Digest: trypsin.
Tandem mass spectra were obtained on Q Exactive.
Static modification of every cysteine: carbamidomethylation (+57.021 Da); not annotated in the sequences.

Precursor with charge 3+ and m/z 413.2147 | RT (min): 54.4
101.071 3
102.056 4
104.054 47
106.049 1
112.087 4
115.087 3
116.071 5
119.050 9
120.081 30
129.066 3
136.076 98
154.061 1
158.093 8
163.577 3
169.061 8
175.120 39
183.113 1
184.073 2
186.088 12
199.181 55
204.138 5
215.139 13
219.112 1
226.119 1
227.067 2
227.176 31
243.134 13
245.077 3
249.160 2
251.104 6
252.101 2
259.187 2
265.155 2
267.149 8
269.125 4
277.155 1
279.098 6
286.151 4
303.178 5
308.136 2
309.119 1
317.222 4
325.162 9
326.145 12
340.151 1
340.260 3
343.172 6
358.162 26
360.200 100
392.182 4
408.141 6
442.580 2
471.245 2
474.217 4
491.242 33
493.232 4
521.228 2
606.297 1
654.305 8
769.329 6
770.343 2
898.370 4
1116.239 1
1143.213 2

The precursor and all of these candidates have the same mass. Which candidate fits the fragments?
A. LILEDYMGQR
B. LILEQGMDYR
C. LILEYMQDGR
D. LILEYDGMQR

A, that is, LILEDYMGQR.

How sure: firm
Interpreted peaks:
- 175.120: y1
- 303.178: y2
- 360.200: y3
- 491.242: y4
- 654.305: y5
- 769.329: y6
- 898.370: y7
- 227.176: b2
- 340.260: b3
- 158.093: y1-NH3
- 286.151: y2-NH3
- 343.172: y3-NH3
- 474.217: y4-NH3
- 199.181: a2
- 186.088: int GQ
- 215.139: int LE-CO
- 227.067: int ED-H2O
- 243.134: int LE
- 245.077: int ED
- 251.104: int DY-CO
- 279.098: int DY
- 340.151: int LED-H2O
- 358.162: int LED
- 408.141: int EDY
- 471.245: int ILED
- 521.228: int LEDY
- 101.071: immonium Q
- 102.056: immonium E
- 104.054: immonium M
- 112.087: immonium R-NH3
- 136.076: immonium Y